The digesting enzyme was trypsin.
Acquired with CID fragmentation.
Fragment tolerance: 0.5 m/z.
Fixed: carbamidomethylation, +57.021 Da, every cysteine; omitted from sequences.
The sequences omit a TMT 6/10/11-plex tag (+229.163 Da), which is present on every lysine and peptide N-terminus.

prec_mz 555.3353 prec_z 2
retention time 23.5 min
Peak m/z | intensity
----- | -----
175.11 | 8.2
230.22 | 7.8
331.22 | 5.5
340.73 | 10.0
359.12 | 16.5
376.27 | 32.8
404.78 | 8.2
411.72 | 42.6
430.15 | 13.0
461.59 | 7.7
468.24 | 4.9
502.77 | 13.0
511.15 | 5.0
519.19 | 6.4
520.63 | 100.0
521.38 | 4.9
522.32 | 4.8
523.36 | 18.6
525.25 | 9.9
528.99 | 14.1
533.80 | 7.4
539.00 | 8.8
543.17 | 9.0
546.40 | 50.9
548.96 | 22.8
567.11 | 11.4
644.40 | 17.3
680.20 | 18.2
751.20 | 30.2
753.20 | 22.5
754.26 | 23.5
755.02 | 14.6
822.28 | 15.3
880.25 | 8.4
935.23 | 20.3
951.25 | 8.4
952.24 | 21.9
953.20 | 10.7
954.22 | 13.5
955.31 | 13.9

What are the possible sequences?
EAHLAALR
Confidence: confident

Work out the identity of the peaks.
175.11	y(1)
543.17	y(5)
567.11	b(3)
822.28	b(6)
411.72	b(6)^2
935.23	b(7)
468.24	b(7)^2
548.96	b(3)-18
331.22	a(1)
539.00	a(3)
340.73	y(6)^2 or b(4)^2
359.12	y(3) or b(1)
376.27	y(7)^2 or b(5)^2
430.15	b(2) or y(4)
680.20	y(6) or b(4)
751.20	y(7) or b(5)
546.40	prec-18^2

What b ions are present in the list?
b3, b6 and b7.

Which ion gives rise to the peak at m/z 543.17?
mz=543.17; ion=y(5); description=the last 5 residues (LAALR), charge 1+

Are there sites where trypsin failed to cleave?
No missed sites.

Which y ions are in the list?
y1 and y5.